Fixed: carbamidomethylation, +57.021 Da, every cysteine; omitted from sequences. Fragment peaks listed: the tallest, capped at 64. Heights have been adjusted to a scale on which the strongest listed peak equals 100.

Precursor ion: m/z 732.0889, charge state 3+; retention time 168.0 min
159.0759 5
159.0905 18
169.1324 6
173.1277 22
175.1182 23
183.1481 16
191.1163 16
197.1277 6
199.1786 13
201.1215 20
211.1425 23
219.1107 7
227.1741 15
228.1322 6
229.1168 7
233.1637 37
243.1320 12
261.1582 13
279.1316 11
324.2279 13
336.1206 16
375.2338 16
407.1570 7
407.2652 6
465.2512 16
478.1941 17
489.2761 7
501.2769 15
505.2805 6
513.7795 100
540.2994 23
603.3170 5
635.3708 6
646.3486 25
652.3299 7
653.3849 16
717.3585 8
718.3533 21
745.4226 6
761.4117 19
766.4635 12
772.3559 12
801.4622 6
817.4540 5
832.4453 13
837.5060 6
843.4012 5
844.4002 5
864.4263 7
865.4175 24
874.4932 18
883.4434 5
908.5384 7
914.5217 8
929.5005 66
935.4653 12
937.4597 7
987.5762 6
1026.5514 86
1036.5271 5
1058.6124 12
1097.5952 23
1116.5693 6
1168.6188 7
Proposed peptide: FLPLITDILAAPPSVGVDISR
Estimated probability: 99%
Other contenders: n/a
Chemical formula: C102H168N24O29 | Precursor mass error: +1.8 ppm | Cleavages seen: 10 of 20 | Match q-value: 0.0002 | Taxon: Mus musculus
Fragment matches:
* 513.7795 = y10(2+)
* 1026.5514 = y10
* 929.5005 = y9
* 233.1637 = a2
* 646.3486 = y6
* 211.1425 = int LP
* 1097.5952 = y11
* 175.1182 = y1
* 540.2994 = y11-H2O(2+)
* 173.1277 = int IS-CO
* 201.1215 = int IS
* 653.3849 = int PLITDI
* 375.2338 = y3
* 183.1481 = int LP-CO
* 465.2512 = y9(2+)
* 227.1741 = int LI
* 261.1582 = b2
* 199.1786 = int LI-CO
* 324.2279 = int LPL
* 832.4453 = y8
* 1168.6188 = y12
* 229.1168 = int DI
* 745.4226 = y7

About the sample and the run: In terms of species, the sample is from Mus musculus. Experimental condition: treatment: proximity labeling with Lamp1 bait. Proteolytic enzyme: trypsin. Instrument: Q Exactive, HCD.